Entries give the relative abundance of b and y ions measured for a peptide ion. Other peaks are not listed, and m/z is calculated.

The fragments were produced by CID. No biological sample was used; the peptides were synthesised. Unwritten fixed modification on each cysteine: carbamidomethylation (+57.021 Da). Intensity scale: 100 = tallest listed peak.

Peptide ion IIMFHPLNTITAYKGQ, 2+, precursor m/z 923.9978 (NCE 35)
> ion at 1205.652, 100 y11
> ion at 1515.803, 39 b13
> ion at 810.914, 38 y14++
> ion at 642.343, 37 b5
> ion at 1352.740, 26 b12
> ion at 850.963, 25 b15++
> ion at 667.341, 20 y6
> ion at 1342.711, 19 y12
> ion at 1180.655, 17 b10
> ion at 671.859, 12 y12++
> ion at 1281.702, 11 b11
> ion at 495.256, 10 y4
> ion at 739.396, 10 b6
> ion at 566.293, 9 y5
> ion at 332.193, 9 y3
> ion at 966.523, 8 b8
> ion at 852.480, 8 b7
> ion at 745.394, 7 y13++
> ion at 603.330, 7 y11++
> ion at 758.405, 6 b13++
> ion at 1108.600, 6 y10
> ion at 881.473, 6 y8
> ion at 995.516, 6 y9
> ion at 867.456, 5 y15++
> ion at 676.873, 5 b12++
> ion at 780.425, 4 y7
> ion at 1067.571, 4 b9
> ion at 1489.780, 3 y13
> ion at 641.355, 3 b11++
> ion at 822.453, 3 b14++
> ion at 358.216, 3 b3
> ion at 1620.820, 3 y14
> ion at 505.284, 3 b4
> ion at 554.803, 3 y10++
> ion at 534.289, 2 b9++
> ion at 590.831, 2 b10++
> ion at 1643.898, 2 b14
> ion at 1700.919, 1 b15
> ion at 498.261, 1 y9++
> ion at 441.240, 1 y8++
> ion at 1733.904, 1 y15

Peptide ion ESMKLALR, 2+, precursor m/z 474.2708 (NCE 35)
> ion at 818.492, 100 y7
> ion at 409.749, 73 y7++
> ion at 359.240, 67 y3
> ion at 175.119, 61 y1
> ion at 589.301, 51 b5
> ion at 288.203, 44 y2
> ion at 773.423, 33 b7
> ion at 387.215, 32 b7++
> ion at 366.233, 29 y6++
> ion at 660.339, 22 b6
> ion at 600.419, 22 y5
> ion at 217.082, 16 b2
> ion at 295.154, 10 b5++
> ion at 348.122, 9 b3
> ion at 731.460, 7 y6
> ion at 476.217, 1 b4

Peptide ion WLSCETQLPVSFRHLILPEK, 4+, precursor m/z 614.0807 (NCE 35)
> ion at 718.717, 100 y18+++
> ion at 479.286, 27 y12+++
> ion at 774.967, 9 y13++
> ion at 905.382, 8 b7
> ion at 756.412, 7 y19+++
> ion at 802.898, 5 b13++
> ion at 599.376, 5 y5
> ion at 593.349, 5 y15+++
> ion at 838.996, 5 y14++
> ion at 300.171, 4 b2
> ion at 300.192, 4 y5++
> ion at 689.707, 3 y17+++
> ion at 954.041, 3 y16++
> ion at 1018.466, 3 b8
> ion at 581.287, 3 b14+++
> ion at 676.276, 3 b5
> ion at 889.520, 3 y15++
> ion at 547.233, 2 b4
> ion at 769.737, 2 b19+++
> ion at 559.666, 2 y14+++
> ion at 576.848, 2 y9++
> ion at 486.292, 2 y4
> ion at 620.364, 2 y10++
> ion at 777.324, 2 b6
> ion at 373.208, 2 y3
> ion at 871.428, 1 b14++
> ion at 276.155, 1 y2
> ion at 636.363, 1 y16+++
> ion at 984.512, 1 b16++
> ion at 283.845, 1 y7+++
> ion at 694.372, 1 b17+++
> ion at 726.722, 1 b18+++
> ion at 503.314, 1 y8++
> ion at 387.203, 1 b3
> ion at 656.677, 1 b16+++
> ion at 1005.620, 1 y8
> ion at 356.734, 1 y6++
> ion at 187.108, 1 y3++
> ion at 849.519, 1 y7
> ion at 1115.519, 1 b9
> ion at 425.263, 1 y7++
> ion at 1034.056, 1 y17++
> ion at 1089.580, 1 b18++
> ion at 1041.054, 1 b17++
> ion at 335.878, 1 y8+++
> ion at 1077.572, 1 y18++

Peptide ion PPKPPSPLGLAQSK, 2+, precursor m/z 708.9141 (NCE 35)
> ion at 528.316, 100 b11++
> ion at 1094.620, 42 y11
> ion at 547.814, 29 y11++
> ion at 611.861, 18 y12++
> ion at 323.208, 11 b3
> ion at 660.388, 11 y13++
> ion at 871.504, 9 b9
> ion at 997.568, 7 y10
> ion at 603.346, 7 y6
> ion at 1055.625, 6 b11
> ion at 813.483, 6 y8
> ion at 984.588, 6 b10
> ion at 1183.683, 6 b12
> ion at 592.345, 5 b12++
> ion at 814.482, 5 b8
> ion at 635.861, 5 b13++
> ion at 433.241, 4 y4
> ion at 900.515, 4 y9
> ion at 1222.715, 3 y12
> ion at 604.345, 3 b6
> ion at 234.145, 2 y2
> ion at 1270.715, 2 b13
> ion at 701.398, 2 b7
> ion at 499.287, 2 y10++
> ion at 492.797, 2 b10++
> ion at 546.325, 1 y5
> ion at 362.203, 1 y3
> ion at 1319.768, 1 y13
> ion at 450.761, 1 y9++
> ion at 420.261, 1 b4
> ion at 517.313, 1 b5
> ion at 407.245, 1 y8++
> ion at 436.255, 1 b9++
> ion at 351.203, 1 b7++
> ion at 716.430, 1 y7

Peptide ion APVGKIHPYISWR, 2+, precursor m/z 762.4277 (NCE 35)
> ion at 958.489, 100 y7
> ion at 821.430, 97 y6
> ion at 703.425, 50 b7
> ion at 628.849, 45 y10++
> ion at 1071.573, 42 y8
> ion at 1349.736, 31 b12
> ion at 566.366, 31 b6
> ion at 726.909, 20 y12++
> ion at 675.372, 17 b12++
> ion at 453.282, 15 b5
> ion at 448.230, 13 y3
> ion at 1256.690, 13 y10
> ion at 1076.625, 12 b10
> ion at 724.378, 11 y5
> ion at 582.332, 9 b11++
> ion at 600.338, 8 y9++
> ion at 561.314, 6 y4
> ion at 678.383, 6 y11++
> ion at 479.748, 6 y7++
> ion at 325.187, 5 b4
> ion at 400.742, 4 b8++
> ion at 800.478, 4 b8
> ion at 963.541, 3 b9
> ion at 482.274, 3 b9++
> ion at 536.290, 3 y8++
> ion at 1163.657, 3 b11
> ion at 1199.668, 3 y9
> ion at 268.166, 3 b3
> ion at 1355.758, 2 y11
> ion at 361.198, 2 y2
> ion at 411.219, 2 y6++
> ion at 352.216, 1 b7++

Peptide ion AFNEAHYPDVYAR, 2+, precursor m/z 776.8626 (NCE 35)
> ion at 720.367, 100 y6
> ion at 883.431, 62 y7
> ion at 833.358, 58 b7
> ion at 1020.490, 55 y8
> ion at 508.288, 44 y4
> ion at 670.294, 31 b6
> ion at 1045.437, 25 b9
> ion at 1091.527, 17 y9
> ion at 667.810, 17 y11++
> ion at 741.344, 8 y12++
> ion at 510.749, 6 y8++
> ion at 1144.506, 6 b10
> ion at 533.235, 6 b5
> ion at 462.198, 5 b4
> ion at 1378.606, 4 b12
> ion at 409.219, 4 y3
> ion at 623.315, 4 y5
> ion at 1220.569, 3 y10
> ion at 1307.569, 3 b11
> ion at 546.267, 3 y9++
> ion at 610.788, 2 y10++
> ion at 1334.612, 2 y11
> ion at 417.182, 2 b7++
> ion at 333.156, 2 b3
> ion at 572.757, 1 b10++
> ion at 654.288, 1 b11++
> ion at 523.222, 1 b9++
> ion at 246.156, 1 y2
> ion at 930.410, 1 b8
> ion at 465.709, 1 b8++
> ion at 219.113, 1 b2